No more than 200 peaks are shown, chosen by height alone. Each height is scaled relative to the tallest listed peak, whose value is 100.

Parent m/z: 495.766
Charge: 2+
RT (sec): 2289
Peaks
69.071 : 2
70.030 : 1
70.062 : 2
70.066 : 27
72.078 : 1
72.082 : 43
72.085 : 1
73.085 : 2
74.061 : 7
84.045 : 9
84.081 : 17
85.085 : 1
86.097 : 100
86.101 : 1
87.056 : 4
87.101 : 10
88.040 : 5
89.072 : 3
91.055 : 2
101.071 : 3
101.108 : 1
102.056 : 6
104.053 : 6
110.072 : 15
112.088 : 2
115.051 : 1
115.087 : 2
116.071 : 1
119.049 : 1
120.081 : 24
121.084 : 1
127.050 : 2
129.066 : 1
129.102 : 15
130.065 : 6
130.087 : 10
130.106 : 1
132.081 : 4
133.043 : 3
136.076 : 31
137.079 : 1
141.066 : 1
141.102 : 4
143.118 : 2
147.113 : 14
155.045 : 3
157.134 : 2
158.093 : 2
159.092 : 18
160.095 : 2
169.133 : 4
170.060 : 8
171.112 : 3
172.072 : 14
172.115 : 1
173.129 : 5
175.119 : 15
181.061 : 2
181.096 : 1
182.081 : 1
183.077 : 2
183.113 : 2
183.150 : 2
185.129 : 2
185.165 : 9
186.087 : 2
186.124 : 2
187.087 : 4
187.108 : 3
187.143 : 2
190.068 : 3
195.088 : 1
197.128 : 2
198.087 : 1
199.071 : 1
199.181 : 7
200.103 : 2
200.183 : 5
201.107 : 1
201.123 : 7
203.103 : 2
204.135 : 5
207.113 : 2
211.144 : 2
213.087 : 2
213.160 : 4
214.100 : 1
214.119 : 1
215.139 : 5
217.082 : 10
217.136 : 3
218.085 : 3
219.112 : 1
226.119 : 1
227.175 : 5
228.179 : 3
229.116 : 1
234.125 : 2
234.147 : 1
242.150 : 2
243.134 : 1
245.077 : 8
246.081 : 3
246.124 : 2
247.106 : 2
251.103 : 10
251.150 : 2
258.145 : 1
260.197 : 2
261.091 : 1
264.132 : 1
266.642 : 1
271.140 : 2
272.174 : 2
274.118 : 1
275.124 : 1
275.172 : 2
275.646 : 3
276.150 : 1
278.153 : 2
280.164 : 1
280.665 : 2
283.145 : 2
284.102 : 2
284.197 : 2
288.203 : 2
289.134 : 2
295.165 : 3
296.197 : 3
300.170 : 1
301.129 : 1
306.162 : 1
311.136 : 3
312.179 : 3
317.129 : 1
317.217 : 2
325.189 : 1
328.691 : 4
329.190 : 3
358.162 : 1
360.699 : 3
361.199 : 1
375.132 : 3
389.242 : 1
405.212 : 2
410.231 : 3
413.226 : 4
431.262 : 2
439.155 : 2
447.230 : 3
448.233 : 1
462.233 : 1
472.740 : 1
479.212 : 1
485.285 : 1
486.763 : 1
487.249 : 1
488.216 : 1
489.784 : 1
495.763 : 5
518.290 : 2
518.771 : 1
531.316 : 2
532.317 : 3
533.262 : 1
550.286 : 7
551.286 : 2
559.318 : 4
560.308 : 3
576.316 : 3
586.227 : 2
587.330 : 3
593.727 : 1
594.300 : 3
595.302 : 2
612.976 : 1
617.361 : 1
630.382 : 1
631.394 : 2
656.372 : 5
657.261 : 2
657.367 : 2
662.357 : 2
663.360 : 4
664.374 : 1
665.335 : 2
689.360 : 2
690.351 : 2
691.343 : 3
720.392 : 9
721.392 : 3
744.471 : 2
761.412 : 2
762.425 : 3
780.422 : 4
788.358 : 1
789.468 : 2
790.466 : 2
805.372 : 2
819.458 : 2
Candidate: GNVGLHTHR
Assignment confidence: probable
Mods: none
Theoretical neutral mass: 989.5155 Da
Share of listed intensity explained: 33%
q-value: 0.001
Precursor neutral mass: 989.517 Da
Residues the ladder does not order: G1-N2, G4-L5
Assignments:
m/z 72.082: imm V
m/z 73.085: imm V isotope
m/z 74.061: imm T
m/z 86.097: imm L/I
m/z 87.056: imm N
m/z 87.101: imm L/I isotope
m/z 110.072: imm H
m/z 112.088: imm R-NH3
m/z 155.045: b2-NH3
m/z 158.093: y1-NH3
m/z 172.072: b2
m/z 175.119: y1
m/z 266.642: y4-H2O 2+
m/z 271.140: b3
m/z 275.646: y4 2+
m/z 276.150: y4 2+ isotope
m/z 311.136: b4-NH3
m/z 312.179: y2
m/z 360.699: y6 2+
m/z 361.199: y6 2+ isotope
m/z 410.231: y7 2+
m/z 413.226: y3
m/z 486.763: parent-H2O 2+
m/z 487.249: parent-NH3 2+
m/z 495.763: parent 2+
m/z 533.262: y4-NH3
m/z 550.286: y4
m/z 551.286: y4 isotope
m/z 720.392: y6
m/z 721.392: y6 isotope
m/z 819.458: y7

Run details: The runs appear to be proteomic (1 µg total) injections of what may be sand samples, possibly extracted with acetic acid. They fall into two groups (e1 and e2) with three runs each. Digestion of the proteins employed trypsin. Fragmentation = HCD.